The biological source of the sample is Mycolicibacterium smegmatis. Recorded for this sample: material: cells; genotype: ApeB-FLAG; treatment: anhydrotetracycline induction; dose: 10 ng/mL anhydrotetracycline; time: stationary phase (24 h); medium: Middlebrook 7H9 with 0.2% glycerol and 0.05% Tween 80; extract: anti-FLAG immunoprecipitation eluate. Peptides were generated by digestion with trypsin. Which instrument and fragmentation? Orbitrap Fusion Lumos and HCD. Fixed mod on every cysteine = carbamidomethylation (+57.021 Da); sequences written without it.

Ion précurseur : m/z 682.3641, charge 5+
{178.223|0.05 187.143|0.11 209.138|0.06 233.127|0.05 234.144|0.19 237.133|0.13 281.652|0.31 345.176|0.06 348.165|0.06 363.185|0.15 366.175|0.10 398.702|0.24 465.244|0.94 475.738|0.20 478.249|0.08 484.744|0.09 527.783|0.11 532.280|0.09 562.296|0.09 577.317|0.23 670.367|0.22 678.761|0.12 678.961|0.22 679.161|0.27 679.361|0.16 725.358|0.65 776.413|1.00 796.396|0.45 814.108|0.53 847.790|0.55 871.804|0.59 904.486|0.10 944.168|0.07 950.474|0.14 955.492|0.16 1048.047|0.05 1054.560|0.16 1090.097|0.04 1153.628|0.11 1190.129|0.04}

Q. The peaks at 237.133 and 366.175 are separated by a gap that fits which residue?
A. The residue matching the gap of 129.042 is glutamate (E), residue mass 129.043.

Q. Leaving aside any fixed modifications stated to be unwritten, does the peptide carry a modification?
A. The answer is no.

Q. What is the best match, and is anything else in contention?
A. HVEVPYAATIIDRIEVFDSVVVIHRADESK (prob. 99%)

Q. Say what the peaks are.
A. 234.144 [y(2)], 363.185 [y(3)], 955.492 [y(8)], 478.249 [y(8)^2+], 1054.560 [y(9)], 527.783 [y(9)^2+], 1153.628 [y(10)], 577.317 [y(10)^2+], 670.367 [y(12)^2+], 776.413 [y(20)^3+], 814.108 [y(21)^3+], 847.790 [y(22)^3+], 237.133 [b(2)], 366.175 [b(3)], 465.244 [b(4)], 233.127 [b(4)^2+], 562.296 [b(5)], 281.652 [b(5)^2+], 725.358 [b(6)], 796.396 [b(7)], 398.702 [b(7)^2+], 484.744 [b(9)^2+], 345.176 [y(3)-H2O], 348.165 [b(3)-H2O], 950.474 [b(9)-H2O], 475.738 [b(9)-H2O^2+], 532.280 [b(10)-H2O^2+], 209.138 [a(2)], 678.761 [p-H2O^5+], 678.961 [p-NH3^5+], 679.161 [p-NH3^5+ iso1], 679.361 [p-NH3^5+ iso2]

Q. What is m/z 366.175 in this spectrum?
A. The peak at m/z 366.175 is assigned to b(3), which represents the first 3 residues (HVE), charge 1+.